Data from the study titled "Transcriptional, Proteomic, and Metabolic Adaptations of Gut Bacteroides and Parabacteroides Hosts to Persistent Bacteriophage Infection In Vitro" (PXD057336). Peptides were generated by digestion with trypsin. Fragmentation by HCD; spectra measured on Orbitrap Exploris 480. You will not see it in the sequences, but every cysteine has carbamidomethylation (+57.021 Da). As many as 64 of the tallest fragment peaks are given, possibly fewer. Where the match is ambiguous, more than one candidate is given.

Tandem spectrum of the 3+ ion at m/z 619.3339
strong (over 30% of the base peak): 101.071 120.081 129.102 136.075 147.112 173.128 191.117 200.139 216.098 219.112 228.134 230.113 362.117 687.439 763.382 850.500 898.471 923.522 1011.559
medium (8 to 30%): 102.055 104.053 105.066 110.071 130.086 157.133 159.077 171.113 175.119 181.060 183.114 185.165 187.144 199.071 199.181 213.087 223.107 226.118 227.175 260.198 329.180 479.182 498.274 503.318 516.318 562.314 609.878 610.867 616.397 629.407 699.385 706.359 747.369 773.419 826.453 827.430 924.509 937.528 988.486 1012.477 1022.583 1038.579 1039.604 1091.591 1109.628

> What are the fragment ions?
147.112: y1 +K | 260.198: y2 +I | 503.318: y5 +ATA | 616.397: y6 +L | 687.439: y7 +A | 850.500: y8 +Y | 937.528: y9 +S | 1038.579: y10 +T | 219.112: b2 +AF | 747.369: b8 | 129.102: y1-H2O | 130.086: y1-NH3 | 191.117: a2 | 120.081: Imm-F | 136.075: Imm-Y

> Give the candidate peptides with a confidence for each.
AFAGADTLATSYALATAIK, confident